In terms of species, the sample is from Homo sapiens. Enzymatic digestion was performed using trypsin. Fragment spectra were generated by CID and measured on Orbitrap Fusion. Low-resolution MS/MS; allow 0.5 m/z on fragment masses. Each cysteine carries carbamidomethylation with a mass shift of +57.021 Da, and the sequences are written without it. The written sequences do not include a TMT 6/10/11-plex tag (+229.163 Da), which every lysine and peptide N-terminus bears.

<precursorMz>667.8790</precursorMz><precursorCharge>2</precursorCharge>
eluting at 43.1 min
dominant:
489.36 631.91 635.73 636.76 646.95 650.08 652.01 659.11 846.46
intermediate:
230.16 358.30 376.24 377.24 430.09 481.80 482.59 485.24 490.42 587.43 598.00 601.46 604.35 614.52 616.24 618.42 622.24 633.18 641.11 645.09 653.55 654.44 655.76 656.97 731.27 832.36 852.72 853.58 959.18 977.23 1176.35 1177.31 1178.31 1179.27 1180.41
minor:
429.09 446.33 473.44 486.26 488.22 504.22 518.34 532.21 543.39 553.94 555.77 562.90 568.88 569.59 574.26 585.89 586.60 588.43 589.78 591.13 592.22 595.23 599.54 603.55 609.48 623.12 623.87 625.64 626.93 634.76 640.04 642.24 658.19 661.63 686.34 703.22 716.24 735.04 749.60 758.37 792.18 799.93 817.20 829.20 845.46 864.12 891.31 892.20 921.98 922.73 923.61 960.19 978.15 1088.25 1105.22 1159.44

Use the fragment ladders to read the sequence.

Precursor neutral mass is 1333.743 Da (m/z 667.8790, charge state 2+).

Reading from the C-terminal end, the y series starts at water plus a proton (19.018):
y1 376.24: +357.22 = K(+229.16)
y2 489.36: +113.12 = L/I
y(n) 977.23: +487.87 = perhaps K(+229.16) + M (order unknown)
Between the last y ion and the whole peptide (MH+): 357.52 = Q with the terminal +229.16

b-ion ladder, read starting at the N-terminus, from a single proton (1.007):
b2 518.34: +517.33 = perhaps C(+57.02) + Q, after taking off the terminal +229.16 (order unknown)
b4 731.27: +212.93 = perhaps G + R, or N + V (order unknown)
b5 846.46: +115.19 = D
Final b -> MH+ less water: 470.28 = perhaps K(+229.16) + L/I (order unknown)

Given the precursor mass, the b ion at 518.34 and the y ion at 977.23 break bonds that are 159.81 apart: C(+57.02)

Combined: QC{212.93}DLK. These steps give only the mass of each gap. L stands for leucine or isoleucine, which have the same mass.

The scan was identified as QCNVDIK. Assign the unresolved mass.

212.93 = NV (calculated 213.111)
Whole peptide: calculated 1333.743 Da, measured 1333.743.

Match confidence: probable
Labelled peaks:
y1: 376.24
y2: 489.36
y6: 977.23
b2: 518.34
b4: 731.27
b5: 846.46
y3 or a3: 604.35
precursor-H2O++: 659.11
y1 13C: 377.24
y2 13C: 490.42
y6 13C: 978.15